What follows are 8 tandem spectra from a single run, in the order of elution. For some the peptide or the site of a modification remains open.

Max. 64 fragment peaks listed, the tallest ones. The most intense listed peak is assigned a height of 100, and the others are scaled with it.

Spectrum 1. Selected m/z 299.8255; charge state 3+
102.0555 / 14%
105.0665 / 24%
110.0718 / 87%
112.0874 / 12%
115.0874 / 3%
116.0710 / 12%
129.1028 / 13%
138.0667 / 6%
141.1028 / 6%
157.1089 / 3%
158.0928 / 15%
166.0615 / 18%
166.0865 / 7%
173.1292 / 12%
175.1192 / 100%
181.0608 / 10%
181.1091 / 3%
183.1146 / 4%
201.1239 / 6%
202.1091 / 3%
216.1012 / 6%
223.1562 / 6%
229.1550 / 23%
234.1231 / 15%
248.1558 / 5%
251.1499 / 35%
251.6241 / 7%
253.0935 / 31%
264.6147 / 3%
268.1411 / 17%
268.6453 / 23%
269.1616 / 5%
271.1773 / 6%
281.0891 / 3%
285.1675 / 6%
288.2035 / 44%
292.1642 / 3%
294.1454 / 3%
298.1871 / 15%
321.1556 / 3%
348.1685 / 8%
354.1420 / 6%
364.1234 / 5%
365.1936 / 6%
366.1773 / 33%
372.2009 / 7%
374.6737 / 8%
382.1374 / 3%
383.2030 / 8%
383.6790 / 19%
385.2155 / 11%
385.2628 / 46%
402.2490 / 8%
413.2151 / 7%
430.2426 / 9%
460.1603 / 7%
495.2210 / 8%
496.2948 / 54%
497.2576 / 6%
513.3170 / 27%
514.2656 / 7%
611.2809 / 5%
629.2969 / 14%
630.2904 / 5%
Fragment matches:
  175.1192 y1 +R
  288.2035 y2 +L
  402.2490 y3 +N
  251.1499 b2 +IH
  366.1773 b3 +D
  495.2210 b4 +E
  157.1089 y1-H2O
  158.0928 y1-NH3
  271.1773 y2-NH3
  385.2155 y3-NH3
  514.2656 y4-NH3
  383.6790 y6-NH3²⁺
  348.1685 b3-H2O
  223.1562 a2
  253.0935 int. HD
  364.1234 int. HDE-H2O
  382.1374 int. HDE
  102.0555 immonium E
  110.0718 immonium H
  112.0874 immonium R-NH3
Interpretation: IHDENLR via the M+1 peak
Estimated confidence: very likely
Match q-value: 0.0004 | Measured neutral mass: 896.455 Da (M+1 peak)

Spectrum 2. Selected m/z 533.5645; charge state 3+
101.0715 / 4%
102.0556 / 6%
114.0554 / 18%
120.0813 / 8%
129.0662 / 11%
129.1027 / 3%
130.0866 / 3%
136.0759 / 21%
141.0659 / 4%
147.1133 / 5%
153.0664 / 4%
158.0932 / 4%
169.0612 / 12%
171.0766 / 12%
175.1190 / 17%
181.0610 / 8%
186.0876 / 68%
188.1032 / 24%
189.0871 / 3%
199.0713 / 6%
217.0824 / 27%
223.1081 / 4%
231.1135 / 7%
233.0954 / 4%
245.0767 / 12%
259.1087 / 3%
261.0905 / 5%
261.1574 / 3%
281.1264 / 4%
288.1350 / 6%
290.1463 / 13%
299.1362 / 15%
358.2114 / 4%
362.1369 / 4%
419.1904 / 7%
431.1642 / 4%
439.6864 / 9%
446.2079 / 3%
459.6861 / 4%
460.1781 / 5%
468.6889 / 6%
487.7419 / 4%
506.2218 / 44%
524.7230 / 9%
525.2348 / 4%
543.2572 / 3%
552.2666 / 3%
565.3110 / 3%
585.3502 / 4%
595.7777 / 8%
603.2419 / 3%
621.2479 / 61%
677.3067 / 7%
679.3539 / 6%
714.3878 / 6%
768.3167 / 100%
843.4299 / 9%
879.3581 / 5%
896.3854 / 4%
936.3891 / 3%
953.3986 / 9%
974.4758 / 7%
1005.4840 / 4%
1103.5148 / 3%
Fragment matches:
  147.1133 y1 +K
  261.1574 y2 +N
  358.2114 y3 +P
  585.3502 y5 +AR
  714.3878 y6 +E
  843.4299 y7 +E
  974.4758 y8 +M
  487.7419 y8²⁺
  1103.5148 y9 +E
  552.2666 y9²⁺
  595.7777 y10²⁺ +S
  677.3067 y11²⁺ +Y
  245.0767 b2 +DE
  129.1027 y1-H2O
  130.0866 y1-NH3
  543.2572 y9-H2O²⁺
  217.0824 a2
  102.0556 immonium E
  136.0759 immonium Y
Interpretation: DEYSEMEEARPNK via the M+1 peak
Estimated confidence: near certain
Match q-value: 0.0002 | Measured neutral mass: 1597.672 Da (M+1 peak)

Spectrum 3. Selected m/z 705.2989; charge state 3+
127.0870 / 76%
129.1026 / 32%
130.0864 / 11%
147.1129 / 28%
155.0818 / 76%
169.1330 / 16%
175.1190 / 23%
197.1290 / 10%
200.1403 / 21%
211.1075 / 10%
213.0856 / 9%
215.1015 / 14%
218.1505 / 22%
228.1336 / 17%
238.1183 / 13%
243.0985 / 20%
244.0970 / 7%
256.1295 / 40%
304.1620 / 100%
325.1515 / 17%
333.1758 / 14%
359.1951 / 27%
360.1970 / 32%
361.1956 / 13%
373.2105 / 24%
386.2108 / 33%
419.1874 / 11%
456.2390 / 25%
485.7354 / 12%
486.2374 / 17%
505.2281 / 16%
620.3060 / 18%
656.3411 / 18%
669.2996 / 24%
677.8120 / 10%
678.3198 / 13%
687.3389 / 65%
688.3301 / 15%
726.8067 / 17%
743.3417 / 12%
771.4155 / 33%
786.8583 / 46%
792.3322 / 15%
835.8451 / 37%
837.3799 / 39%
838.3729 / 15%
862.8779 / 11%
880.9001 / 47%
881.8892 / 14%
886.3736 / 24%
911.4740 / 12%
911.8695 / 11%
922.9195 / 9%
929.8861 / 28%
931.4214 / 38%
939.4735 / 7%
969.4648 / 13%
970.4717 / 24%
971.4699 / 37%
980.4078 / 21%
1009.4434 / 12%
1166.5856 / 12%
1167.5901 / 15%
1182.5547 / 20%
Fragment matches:
  175.1190 y1 +R
  304.1620 y2 +E
  419.1874 y3 +D
  771.4155 y6 +PVR
  386.2108 y6²⁺
  1009.4434 y8 +GT(+79.97)
  505.2281 y8²⁺
  669.2996 y11²⁺ +NVD
  726.8067 y12²⁺ +D
  792.3322 y13²⁺ +M
  835.8451 y14²⁺ +S
  886.3736 y15²⁺ +T
  929.8861 y16²⁺ +S
  980.4078 y17²⁺ +T
  155.0818 b2 +GP
  256.1295 b3 +T
  656.3411 y5-H2O
  911.4740 y8-H3PO4
  456.2390 y8-H3PO4²⁺
  620.3060 y11-H3PO4²⁺
  677.8120 y12-H3PO4²⁺
  743.3417 y13-H3PO4²⁺
  786.8583 y14-H3PO4²⁺
  837.3799 y15-H3PO4²⁺
  880.9001 y16-H3PO4²⁺
  931.4214 y17-H3PO4²⁺
  238.1183 b3-H2O
  325.1515 b4-H2O
  127.0870 a2
  228.1336 a3
  169.1330 int. PV-CO
  197.1290 int. PV
  215.1015 int. VD
  678.3198 y12-H3PO4²⁺ 13C
Interpretation: GPTSTSMDNVDGT(+79.97)PVRDER
Estimated confidence: near certain
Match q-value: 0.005 | Measured neutral mass: 2112.875 Da

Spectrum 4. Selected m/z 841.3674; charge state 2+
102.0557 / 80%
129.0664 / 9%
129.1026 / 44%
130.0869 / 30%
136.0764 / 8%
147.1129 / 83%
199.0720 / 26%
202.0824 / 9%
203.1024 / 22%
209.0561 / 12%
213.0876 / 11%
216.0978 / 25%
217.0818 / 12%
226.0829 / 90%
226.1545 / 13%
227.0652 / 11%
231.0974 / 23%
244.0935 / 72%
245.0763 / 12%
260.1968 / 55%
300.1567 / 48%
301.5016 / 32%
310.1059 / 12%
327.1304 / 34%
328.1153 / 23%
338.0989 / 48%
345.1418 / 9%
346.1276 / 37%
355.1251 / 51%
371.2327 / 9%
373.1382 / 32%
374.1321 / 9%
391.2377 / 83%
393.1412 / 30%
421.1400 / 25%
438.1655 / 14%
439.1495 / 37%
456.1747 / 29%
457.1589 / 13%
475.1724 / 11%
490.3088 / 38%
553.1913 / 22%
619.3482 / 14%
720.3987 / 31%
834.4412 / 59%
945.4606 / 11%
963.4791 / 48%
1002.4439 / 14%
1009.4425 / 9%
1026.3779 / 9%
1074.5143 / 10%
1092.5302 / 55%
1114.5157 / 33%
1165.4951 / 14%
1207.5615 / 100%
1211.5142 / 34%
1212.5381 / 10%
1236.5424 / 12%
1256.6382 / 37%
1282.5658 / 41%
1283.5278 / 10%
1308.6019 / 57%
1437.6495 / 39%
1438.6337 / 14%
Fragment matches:
  147.1129 y1 +K
  260.1968 y2 +I
  391.2377 y3 +M
  490.3088 y4 +V
  619.3482 y5 +E
  720.3987 y6 +T
  834.4412 y7 +N
  963.4791 y8 +E
  1092.5302 y9 +E
  1207.5615 y10 +D
  1308.6019 y11 +T
  1437.6495 y12 +E
  244.0935 b2 +EN
  373.1382 b3 +E
  129.1026 y1-H2O
  130.0869 y1-NH3
  945.4606 y8-H2O
  1074.5143 y9-H2O
  226.0829 b2-H2O
  227.0652 b2-NH3
  355.1251 b3-H2O
  456.1747 b4-H2O
  457.1589 b4-NH3
  102.0557 a1
  216.0978 a2
  345.1418 a3
  199.0720 int. TD-H2O
  203.1024 int. ET-CO
  213.0876 int. ET-H2O
  217.0818 int. TD
  231.0974 int. ET
  245.0763 int. DE
  328.1153 int. ETD-H2O
  346.1276 int. ETD
Interpretation: ENETDEENTEVMIK via the M+1 peak
Estimated confidence: near certain
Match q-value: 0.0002 | Measured neutral mass: 1680.720 Da (M+1 peak)

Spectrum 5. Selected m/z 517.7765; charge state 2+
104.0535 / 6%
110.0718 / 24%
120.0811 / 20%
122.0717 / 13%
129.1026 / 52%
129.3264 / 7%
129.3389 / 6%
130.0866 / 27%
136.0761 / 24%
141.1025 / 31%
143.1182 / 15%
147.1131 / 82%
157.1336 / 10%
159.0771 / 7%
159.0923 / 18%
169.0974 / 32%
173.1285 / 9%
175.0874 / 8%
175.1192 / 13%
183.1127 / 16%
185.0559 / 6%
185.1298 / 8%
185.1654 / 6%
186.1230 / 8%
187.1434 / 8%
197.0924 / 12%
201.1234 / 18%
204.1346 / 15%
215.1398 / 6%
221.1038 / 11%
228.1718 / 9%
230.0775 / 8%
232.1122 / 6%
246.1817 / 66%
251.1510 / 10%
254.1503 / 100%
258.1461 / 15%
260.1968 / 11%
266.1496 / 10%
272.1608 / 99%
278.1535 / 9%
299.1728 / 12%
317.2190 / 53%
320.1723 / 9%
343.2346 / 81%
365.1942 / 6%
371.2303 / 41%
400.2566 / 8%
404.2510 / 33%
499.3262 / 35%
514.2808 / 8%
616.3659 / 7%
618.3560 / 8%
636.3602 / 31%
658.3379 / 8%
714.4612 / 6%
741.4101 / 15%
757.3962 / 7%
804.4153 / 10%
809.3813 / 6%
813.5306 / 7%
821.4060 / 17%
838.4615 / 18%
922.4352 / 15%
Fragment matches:
  147.1131 y1 +K
  278.1535 y2 +M
  514.2808 y4 +HV
  741.4101 y6 +NL
  838.4615 y7 +P
  197.0924 b2 +N(-17.03)V
  658.3379 b6
  757.3962 b7 +V
  129.1026 y1-H2O
  130.0866 y1-NH3
  169.0974 a2
  266.1496 a3
  104.0535 immonium M
  110.0718 immonium H
Interpretation: N(-17.03)VPNLHVMK
Estimated confidence: likely
Measured neutral mass: 1033.538 Da

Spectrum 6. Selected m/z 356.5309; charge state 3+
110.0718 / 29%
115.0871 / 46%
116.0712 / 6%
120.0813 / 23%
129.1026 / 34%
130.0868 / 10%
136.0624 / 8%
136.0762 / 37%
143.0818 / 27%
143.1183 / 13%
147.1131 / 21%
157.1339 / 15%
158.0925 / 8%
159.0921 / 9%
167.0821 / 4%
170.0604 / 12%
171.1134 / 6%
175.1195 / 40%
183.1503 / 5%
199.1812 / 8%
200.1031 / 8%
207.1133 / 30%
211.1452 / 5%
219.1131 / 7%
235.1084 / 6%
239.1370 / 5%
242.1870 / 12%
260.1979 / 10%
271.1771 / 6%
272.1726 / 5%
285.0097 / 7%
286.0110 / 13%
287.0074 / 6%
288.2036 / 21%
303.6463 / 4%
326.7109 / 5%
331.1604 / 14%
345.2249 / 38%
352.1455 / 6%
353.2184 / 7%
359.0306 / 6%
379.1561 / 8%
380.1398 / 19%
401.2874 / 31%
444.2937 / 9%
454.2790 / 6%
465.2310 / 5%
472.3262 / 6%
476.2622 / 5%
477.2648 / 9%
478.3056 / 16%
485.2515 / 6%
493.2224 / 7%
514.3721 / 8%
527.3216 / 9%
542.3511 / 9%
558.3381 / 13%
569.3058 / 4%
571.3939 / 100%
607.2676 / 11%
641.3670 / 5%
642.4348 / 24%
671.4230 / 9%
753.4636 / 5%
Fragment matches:
  175.1195 y1 +R
  288.2036 y2 +L
  345.2249 y3 +G
  444.2937 y4 +V
  558.3381 y5 +N
  671.4230 y6 +L
  158.0925 y1-NH3
  271.1771 y2-NH3
  379.1561 b3-H2O
  380.1398 b3-NH3
  493.2224 b4-NH3
  607.2676 b5-NH3
  303.6463 b5-H2O²⁺
  110.0718 immonium H
Interpretation: QMHLNVGLR
Estimated confidence: near certain
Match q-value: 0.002 | Measured neutral mass: 1066.571 Da

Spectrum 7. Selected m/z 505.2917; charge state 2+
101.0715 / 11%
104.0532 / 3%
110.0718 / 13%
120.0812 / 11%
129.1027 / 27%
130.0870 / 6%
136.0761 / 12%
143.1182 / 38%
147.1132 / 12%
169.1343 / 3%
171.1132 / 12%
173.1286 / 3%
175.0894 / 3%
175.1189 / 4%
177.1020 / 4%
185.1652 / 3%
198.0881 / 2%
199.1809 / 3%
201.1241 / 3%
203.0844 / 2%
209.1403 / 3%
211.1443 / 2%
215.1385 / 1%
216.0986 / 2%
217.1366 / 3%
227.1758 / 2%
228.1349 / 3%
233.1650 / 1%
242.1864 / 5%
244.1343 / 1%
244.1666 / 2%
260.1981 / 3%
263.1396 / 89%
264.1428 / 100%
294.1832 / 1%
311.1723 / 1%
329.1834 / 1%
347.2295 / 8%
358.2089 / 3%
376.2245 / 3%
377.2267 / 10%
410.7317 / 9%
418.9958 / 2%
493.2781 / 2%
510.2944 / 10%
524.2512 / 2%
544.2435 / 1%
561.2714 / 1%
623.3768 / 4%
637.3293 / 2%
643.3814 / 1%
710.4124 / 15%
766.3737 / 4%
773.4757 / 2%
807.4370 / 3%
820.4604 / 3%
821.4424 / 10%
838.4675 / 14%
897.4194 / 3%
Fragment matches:
  147.1132 y1 +K
  260.1981 y2 +L
  347.2295 y3 +S
  510.2944 y4 +Y
  623.3768 y5 +I
  710.4124 y6 +S
  838.4675 y7 +Q
  171.1132 b2 +AV
  129.1027 y1-H2O
  130.0870 y1-NH3
  242.1864 y2-H2O
  820.4604 y7-H2O
  821.4424 y7-NH3
  410.7317 y7-H2O²⁺
  143.1182 a2
  311.1723 int. QSI-H2O
  329.1834 int. QSI
  101.0715 immonium Q
  136.0761 immonium Y
Interpretation: AVQSIYSLK via the M+1 peak
Estimated confidence: near certain
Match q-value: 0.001 | Measured neutral mass: 1008.569 Da (M+1 peak)

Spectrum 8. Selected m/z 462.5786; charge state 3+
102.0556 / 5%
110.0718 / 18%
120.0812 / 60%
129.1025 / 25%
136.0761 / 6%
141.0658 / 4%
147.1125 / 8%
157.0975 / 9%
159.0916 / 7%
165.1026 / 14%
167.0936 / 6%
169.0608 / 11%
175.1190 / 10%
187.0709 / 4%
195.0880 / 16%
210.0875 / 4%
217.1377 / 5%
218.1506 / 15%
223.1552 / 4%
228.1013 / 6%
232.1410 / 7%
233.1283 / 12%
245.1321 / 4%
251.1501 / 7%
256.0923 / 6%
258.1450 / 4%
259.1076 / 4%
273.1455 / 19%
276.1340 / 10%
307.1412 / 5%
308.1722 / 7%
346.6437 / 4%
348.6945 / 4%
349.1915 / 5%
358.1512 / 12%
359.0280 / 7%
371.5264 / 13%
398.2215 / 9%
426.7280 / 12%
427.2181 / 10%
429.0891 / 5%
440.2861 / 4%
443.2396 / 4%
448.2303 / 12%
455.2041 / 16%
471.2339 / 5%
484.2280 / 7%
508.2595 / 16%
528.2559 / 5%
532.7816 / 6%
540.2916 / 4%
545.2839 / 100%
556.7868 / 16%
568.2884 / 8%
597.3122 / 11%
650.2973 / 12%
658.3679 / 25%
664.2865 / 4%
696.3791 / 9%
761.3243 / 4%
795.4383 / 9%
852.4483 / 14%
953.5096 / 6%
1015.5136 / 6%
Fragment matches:
  175.1190 y1 +R
  232.1410 y2 +G
  484.2280 y4 +HD
  597.3122 y5 +L
  696.3791 y6 +V
  348.6945 y6²⁺
  795.4383 y7 +V
  398.2215 y7²⁺
  953.5096 y9 +SA
  157.0975 b2 +GV
  532.7816 y10-H2O²⁺
  129.1025 a2
  258.1450 int. SAV
  110.0718 immonium H
  120.0812 immonium F
Interpretation: GVFQ(+0.98)SAVVLHDGR
Estimated confidence: likely
Other contenders: GVFQSAVVLHDGR via the M+1 peak (long shot)
Measured neutral mass: 1384.714 Da

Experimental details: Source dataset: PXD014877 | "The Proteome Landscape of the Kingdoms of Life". Sample details: organism: Gallus gallus; fraction: high-pH fraction 7. Digestion was done with trypsin. The instrument in this experiment was Q Exactive; ions were fragmented by HCD.